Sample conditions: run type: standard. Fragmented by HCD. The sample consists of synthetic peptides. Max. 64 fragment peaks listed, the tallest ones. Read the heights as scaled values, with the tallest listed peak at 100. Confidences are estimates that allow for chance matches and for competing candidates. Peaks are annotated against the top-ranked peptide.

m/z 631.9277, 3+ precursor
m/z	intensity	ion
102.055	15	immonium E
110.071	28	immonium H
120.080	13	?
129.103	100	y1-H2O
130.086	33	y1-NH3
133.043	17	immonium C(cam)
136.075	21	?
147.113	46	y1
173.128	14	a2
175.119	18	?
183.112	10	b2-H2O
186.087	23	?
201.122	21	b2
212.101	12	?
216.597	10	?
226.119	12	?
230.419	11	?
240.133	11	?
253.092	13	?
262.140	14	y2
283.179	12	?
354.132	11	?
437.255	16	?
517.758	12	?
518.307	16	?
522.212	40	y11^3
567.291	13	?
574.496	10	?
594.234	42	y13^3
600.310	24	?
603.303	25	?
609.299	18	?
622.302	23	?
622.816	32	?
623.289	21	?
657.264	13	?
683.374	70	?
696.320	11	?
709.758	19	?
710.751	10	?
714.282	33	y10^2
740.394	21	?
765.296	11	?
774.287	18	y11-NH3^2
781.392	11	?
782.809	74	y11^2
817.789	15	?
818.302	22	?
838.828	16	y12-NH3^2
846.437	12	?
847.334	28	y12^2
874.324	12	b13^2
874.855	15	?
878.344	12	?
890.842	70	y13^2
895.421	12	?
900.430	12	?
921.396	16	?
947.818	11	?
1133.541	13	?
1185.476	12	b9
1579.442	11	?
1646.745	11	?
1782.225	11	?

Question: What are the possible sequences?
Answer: ISEHDQC(cam)EWRC(cam)MDK (0.99)